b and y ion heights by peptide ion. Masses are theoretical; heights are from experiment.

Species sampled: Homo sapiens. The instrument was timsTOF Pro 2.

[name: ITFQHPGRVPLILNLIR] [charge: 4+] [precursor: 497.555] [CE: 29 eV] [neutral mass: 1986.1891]
#Ion m/z;Abund (%);annotation
401.287;23.96;y3+
515.330;25.00;y4+
603.906;57.28;y10++
628.414;23.96;y5+
632.417;47.92;y11++
680.943;100.00;y12++
741.498;31.25;y6+
749.472;58.35;y13++
813.502;41.67;y14++
951.635;41.67;y8+
1050.703;26.05;y9+
1246.705;41.67;b11+

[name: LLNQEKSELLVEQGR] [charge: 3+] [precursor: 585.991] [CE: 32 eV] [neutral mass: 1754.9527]
#Ion m/z;Abund (%);annotation
232.140;36.43;y2+
360.199;17.05;y3+
469.277;67.43;b4+
471.748;7.75;b8++
489.242;72.85;y4+
515.780;7.75;y9++
579.828;21.70;y10++
588.310;100.00;y5+
598.320;17.05;b5+
701.394;65.14;y6+
708.378;17.83;y12++
726.414;18.60;b6+
765.400;34.89;y13++
813.446;9.30;b7+
814.478;44.97;y7+
821.942;30.22;y14++
942.489;30.22;b8+
943.521;9.30;y8+
1030.553;34.11;y9+
1055.573;38.77;b9+
1158.648;44.19;y10+
1168.657;17.05;b10+
1287.690;22.49;y11+

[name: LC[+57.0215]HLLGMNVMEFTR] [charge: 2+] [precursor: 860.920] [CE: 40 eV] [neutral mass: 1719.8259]
#Ion m/z;Abund (%);annotation
274.122;9.20;b2+
276.167;26.39;y2+
411.181;38.04;b3+
423.235;36.21;y3+
524.265;100.00;b4+
552.278;27.61;y4+
637.349;61.96;b5+
683.318;15.95;y5+
694.370;28.22;b6+
782.387;14.72;y6+
825.411;30.66;b7+
896.429;27.61;y7+
1027.470;15.95;y8+
1038.522;22.08;b9+
1084.491;61.96;y9+
1197.575;49.07;y10+
1298.605;17.18;b11+
1310.660;32.52;y11+
1447.719;24.54;y12+

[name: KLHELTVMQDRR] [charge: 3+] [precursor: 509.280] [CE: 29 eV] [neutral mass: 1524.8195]
#Ion m/z;Abund (%);annotation
331.220;30.76;y2+
361.713;40.38;b6++
446.247;44.87;y3+
453.235;29.49;y7++
508.288;16.66;b4+
509.777;78.86;y8++
574.298;100.00;y9++
574.306;50.00;y4+
621.372;19.87;b5+
642.828;78.22;y10++
676.361;29.49;b11++
699.370;78.22;y11++
705.346;27.56;y5+
722.420;7.05;b6+
804.414;24.35;y6+
821.488;23.07;b7+
905.462;16.66;y7+
1195.614;40.38;b10+

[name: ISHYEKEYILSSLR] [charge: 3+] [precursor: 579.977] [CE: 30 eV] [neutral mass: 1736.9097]
#Ion m/z;Abund (%);annotation
338.182;28.15;b3+
375.235;15.55;y3+
379.695;45.19;b6++
462.267;52.59;y4+
525.748;100.00;b8++
575.351;58.50;y5+
630.288;21.48;b5+
688.435;37.04;y6+
700.875;30.37;y11++
758.383;20.74;b6+
812.920;18.52;y13++
851.499;17.04;y7+
1050.489;30.37;b8+
1108.636;16.30;y9+

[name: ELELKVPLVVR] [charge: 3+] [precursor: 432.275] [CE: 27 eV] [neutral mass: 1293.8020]
#Ion m/z;Abund (%);annotation
243.134;5.55;b2+
274.187;11.57;y2+
292.200;21.30;y5++
373.256;41.21;y3+
486.340;31.93;y4+
583.387;31.93;y10++
583.393;100.00;y5+
682.461;37.04;y6+
810.556;11.57;y7+

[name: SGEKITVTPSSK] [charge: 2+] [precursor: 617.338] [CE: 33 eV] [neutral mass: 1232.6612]
#Ion m/z;Abund (%);annotation
234.145;65.87;y2+
402.198;12.19;b4+
418.230;56.10;y4+
515.282;51.22;b5+
519.277;100.00;y5+
616.330;30.49;b6+
618.346;29.27;y6+
719.393;12.19;y7+
816.446;12.19;b8+
832.477;47.56;y8+
1000.531;14.64;b10+